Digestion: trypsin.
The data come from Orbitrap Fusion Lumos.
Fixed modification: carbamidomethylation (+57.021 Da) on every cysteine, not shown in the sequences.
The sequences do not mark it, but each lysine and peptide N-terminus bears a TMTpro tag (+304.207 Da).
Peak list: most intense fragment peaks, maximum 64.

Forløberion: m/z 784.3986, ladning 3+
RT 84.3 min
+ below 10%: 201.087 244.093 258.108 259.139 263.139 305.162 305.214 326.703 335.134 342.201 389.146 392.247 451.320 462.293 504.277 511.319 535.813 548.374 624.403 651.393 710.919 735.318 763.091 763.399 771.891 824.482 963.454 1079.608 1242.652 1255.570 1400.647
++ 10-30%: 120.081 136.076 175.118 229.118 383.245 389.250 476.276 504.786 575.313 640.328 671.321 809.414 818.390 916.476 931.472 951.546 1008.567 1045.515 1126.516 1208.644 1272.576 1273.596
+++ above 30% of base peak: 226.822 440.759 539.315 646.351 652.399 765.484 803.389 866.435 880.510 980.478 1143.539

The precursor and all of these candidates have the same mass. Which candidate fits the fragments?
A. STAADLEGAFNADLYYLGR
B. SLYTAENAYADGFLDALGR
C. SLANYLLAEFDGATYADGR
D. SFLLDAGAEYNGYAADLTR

Result: D, SFLLDAGAEYNGYAADLTR.

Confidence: firm, 99%
Fragment assignments: 175.118 -> y1, 389.250 -> y3, 504.277 -> y4, 575.313 -> y5, 646.351 -> y6, 809.414 -> y7, 866.435 -> y8, 980.478 -> y9, 1143.539 -> y10, 1272.576 -> y11, 1400.647 -> y13, 392.247 -> b1, 539.315 -> b2, 652.399 -> b3, 765.484 -> b4, 880.510 -> b5, 951.546 -> b6, 1008.567 -> b7, 1079.608 -> b8, 1208.644 -> b9, 259.139 -> y2-NH3, 963.454 -> y9-NH3, 1126.516 -> y10-NH3, 511.319 -> a2, 624.403 -> a3, 201.087 -> internal-AE, 229.118 -> internal-LD, 244.093 -> internal-DAG, 258.108 -> internal-GAE, 335.134 -> internal-YNG, 342.201 -> internal-LLD, 120.081 -> F immonium, 136.076 -> Y immonium, 305.214 -> tag ion